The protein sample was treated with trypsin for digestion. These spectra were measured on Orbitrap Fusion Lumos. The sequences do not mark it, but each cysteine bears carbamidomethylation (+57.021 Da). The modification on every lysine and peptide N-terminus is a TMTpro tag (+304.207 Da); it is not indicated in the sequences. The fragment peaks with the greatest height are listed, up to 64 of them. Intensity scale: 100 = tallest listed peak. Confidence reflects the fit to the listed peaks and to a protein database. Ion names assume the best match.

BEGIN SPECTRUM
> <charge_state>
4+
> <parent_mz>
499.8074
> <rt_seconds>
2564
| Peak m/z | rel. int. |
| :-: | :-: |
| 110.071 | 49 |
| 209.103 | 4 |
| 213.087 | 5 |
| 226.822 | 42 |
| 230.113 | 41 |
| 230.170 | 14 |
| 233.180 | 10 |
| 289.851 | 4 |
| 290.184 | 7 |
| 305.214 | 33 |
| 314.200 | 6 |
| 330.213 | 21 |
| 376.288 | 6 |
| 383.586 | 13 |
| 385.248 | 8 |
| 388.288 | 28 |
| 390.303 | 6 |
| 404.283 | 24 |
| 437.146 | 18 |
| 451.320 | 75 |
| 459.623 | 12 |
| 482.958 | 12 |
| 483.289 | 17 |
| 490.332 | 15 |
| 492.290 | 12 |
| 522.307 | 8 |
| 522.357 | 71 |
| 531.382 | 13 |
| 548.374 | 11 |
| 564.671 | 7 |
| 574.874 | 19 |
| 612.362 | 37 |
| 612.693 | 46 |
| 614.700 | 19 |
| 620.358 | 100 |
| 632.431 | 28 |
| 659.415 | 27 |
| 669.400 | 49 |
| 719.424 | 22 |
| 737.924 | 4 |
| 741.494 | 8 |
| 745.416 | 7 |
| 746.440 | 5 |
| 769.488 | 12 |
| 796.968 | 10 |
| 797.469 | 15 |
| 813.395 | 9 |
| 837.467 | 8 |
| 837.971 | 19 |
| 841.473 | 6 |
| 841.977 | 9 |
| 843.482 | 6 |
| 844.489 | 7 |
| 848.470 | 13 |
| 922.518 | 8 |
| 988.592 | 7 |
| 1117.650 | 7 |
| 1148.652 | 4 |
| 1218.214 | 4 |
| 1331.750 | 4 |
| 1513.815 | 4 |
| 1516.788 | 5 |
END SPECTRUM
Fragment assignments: Imm-H (110.071); int(HA) (209.103); cleaved tag (305.214); y3++ (330.213); a1 (376.288); y5+++ (383.586); b1 (404.283); y1 (451.320); y7+++ (459.623); int(GK) (490.332); b8+++ (492.290); y2 (522.357); y5++ (574.874); b3 (620.358); y3 (659.415); b7++ (669.400); b4 (719.424); b8++ (737.924); y8++ (746.440); y9++ (796.968); y9++ isotope (797.469); b5 (848.470)
Possible identities: {"VTDVEGKHAK": "near certain, 99%"}
Modifications: only the fixed ones
Matched intensity: 54%
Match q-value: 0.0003
Measured neutral mass: 1995.200 Da